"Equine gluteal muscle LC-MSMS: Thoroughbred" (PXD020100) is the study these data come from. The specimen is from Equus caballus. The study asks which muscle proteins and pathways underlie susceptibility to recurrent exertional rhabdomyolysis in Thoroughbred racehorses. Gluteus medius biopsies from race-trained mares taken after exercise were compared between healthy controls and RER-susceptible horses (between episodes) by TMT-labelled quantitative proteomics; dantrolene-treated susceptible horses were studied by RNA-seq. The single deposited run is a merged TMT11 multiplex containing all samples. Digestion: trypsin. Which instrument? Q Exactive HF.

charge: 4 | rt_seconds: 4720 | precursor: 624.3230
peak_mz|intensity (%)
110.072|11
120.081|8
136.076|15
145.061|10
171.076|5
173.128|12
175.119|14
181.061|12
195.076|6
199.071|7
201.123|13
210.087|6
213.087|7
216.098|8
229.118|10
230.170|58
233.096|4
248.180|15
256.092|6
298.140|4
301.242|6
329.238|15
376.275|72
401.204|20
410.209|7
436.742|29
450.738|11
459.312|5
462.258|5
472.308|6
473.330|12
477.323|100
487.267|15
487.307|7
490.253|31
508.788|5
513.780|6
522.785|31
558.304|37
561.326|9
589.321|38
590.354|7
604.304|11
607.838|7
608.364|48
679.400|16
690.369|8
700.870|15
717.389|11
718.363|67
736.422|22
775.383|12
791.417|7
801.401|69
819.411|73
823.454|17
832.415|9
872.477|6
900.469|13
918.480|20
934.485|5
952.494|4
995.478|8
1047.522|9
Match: [+229.1629]-RGTGGVDTAAVADVYDISNIDR, 99%
Elemental formula: C102[13C]4H173N30[15N]O38
Error: -1.3 ppm
Share of listed intensity explained: 23%
Source protein: Creatine kinase S-type, mitochondrial (CKMT2, F6X8T2)
Species: Equus caballus
Neutral mass: 2493.263 Da
Order not shown by the fragments: R1-D7, A12-D13, S18-D21
Fragment annotation:
| m/z | ion |
|---|---|
| 136.076 | imm Y |
| 175.119 | y1 |
| 230.170 | cleaved tag |
| 436.742 | b7^2 |
| 487.267 | b8^2 |
| 513.780 | b9-18^2 |
| 522.785 | b9^2 |
| 558.304 | b10^2 |
| 604.304 | y5 |
| 607.838 | b11^2 |
| 700.870 | b13^2 |
| 717.389 | y6 |
| 832.415 | y7 |
| 872.477 | b7 |
| 995.478 | y8 |